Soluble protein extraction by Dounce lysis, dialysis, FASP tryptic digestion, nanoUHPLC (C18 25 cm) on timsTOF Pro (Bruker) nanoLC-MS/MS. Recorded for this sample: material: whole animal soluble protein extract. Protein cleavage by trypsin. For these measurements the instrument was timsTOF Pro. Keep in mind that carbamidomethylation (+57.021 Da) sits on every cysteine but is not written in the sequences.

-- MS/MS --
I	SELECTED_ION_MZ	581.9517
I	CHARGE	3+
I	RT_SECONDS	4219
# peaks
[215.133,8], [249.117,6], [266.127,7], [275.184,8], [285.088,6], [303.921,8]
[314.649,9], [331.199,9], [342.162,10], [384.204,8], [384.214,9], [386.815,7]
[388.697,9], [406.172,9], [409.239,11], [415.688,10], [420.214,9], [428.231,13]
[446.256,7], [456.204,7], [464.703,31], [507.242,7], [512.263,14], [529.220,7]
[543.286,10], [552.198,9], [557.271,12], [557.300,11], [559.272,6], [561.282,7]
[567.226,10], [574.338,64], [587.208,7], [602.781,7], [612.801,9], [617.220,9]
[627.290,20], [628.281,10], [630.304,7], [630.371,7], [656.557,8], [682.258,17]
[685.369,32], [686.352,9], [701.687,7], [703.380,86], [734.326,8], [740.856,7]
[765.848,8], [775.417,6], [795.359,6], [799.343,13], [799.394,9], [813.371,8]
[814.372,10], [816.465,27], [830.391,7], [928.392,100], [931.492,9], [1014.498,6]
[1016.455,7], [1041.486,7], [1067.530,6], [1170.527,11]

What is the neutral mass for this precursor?
The value is 1742.833 Da, the product of (m/z − 1.00728) and 3.

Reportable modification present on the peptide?
Nope.

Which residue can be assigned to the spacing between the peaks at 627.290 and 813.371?
It works out to 186.081, which fits tryptophan (W) (residue mass 186.079).

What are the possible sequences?
VFHGADWDIEWLQK - firm, 99%

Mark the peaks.
266.127,int HGA
384.204,b3
428.231,int WLQ
464.703,b8 2+
512.263,b5
557.271,int EWLQ
574.338,y4
627.290,b6
685.369,y5-H2O
686.352,y5-NH3
703.380,y5
740.856,y12-NH3 2+
795.359,b7-H2O
813.371,b7
816.465,y6
928.392,b8
931.492,y7
1041.486,b9
1170.527,b10

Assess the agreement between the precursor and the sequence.
Against the calculated m/z of 581.9545, the error is -4.8 ppm.

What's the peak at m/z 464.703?
The annotation at m/z 464.703 is b8 2+, which stands for the first 8 residues (VFHGADWD), charge 2+.